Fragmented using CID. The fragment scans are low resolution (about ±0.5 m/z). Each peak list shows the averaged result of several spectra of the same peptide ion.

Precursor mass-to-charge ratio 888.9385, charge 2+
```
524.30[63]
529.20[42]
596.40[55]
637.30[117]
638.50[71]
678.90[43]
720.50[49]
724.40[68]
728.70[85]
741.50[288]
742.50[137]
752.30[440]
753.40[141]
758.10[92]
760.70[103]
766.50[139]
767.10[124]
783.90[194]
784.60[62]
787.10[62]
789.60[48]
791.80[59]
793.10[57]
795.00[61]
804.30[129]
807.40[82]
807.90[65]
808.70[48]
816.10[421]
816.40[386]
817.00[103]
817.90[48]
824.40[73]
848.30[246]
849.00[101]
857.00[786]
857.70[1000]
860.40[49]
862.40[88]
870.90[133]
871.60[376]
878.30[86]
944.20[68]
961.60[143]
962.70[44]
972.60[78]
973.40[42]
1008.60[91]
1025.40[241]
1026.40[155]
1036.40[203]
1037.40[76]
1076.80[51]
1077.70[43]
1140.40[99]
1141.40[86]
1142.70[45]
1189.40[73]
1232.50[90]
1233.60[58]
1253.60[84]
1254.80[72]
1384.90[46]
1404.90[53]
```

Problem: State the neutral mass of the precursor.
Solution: 1775.862 Da, found by subtracting 1.00728 from the m/z and multiplying the difference by 2.

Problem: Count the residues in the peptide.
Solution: It contains 16 residues.

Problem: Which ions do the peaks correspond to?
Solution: {"y7": 741.50, "y8": 878.30, "y9": 1025.40, "y10": 1140.40, "y11": 1253.60, "y14^2": 804.30, "b5": 524.30, "b6": 637.30, "b7": 752.30, "b9": 1036.40, "b11": 1232.50, "b14^2": 766.50, "b15^2": 816.10, "y8-18": 860.40, "y7 M+1": 742.50, "b7 M+1": 753.40, "y9 M+1": 1026.40, "b9 M+1": 1037.40, "y10 M+1": 1141.40, "b11 M+1": 1233.60}

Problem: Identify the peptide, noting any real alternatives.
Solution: {"IGSHEIDM(+15.99)HPVNGQVK": "99%"}

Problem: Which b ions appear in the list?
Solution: b5, b6, b7, b9, b11, b14 and b15.

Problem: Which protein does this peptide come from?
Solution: Vitellogenin-2 (VTG2, P02845), residues 1638 to 1653.